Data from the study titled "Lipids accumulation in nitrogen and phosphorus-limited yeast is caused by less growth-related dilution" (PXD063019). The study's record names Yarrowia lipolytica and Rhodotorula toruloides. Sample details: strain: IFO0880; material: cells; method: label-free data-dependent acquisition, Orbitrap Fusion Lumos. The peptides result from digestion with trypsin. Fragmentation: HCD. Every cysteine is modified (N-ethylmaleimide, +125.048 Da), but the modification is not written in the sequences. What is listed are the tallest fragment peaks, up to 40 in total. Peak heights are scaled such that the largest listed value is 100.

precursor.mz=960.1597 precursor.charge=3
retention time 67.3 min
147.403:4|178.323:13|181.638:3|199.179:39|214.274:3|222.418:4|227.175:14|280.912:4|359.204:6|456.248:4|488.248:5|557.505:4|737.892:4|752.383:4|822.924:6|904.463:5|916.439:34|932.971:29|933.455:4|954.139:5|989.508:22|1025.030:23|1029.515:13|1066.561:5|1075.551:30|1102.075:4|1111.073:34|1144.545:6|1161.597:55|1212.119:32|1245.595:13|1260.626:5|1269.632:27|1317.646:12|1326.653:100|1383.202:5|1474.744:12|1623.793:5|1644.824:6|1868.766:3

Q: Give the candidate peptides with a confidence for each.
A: LINDTTATALGYGITKTDLPTTEEPSR (99%)

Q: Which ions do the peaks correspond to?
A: {"a2": 199.18, "b2": 227.18, "y3": 359.20, "b4": 456.25, "y4": 488.25, "y15^2+": 822.92, "y16^2+": 904.46, "y8": 916.44, "y17^2+": 932.97, "y18^2+": 989.51, "y19^2+": 1025.03, "y9": 1029.52, "y20-18^2+": 1066.56, "y20^2+": 1075.55, "y21-18^2+": 1102.08, "y21^2+": 1111.07, "y10": 1144.55, "y22^2+": 1161.60, "y23^2+": 1212.12, "y11": 1245.60, "b24^2+": 1260.63, "y24^2+": 1269.63, "y25-18^2+": 1317.65, "y25^2+": 1326.65, "y26^2+": 1383.20, "y13": 1474.74, "y15": 1644.82}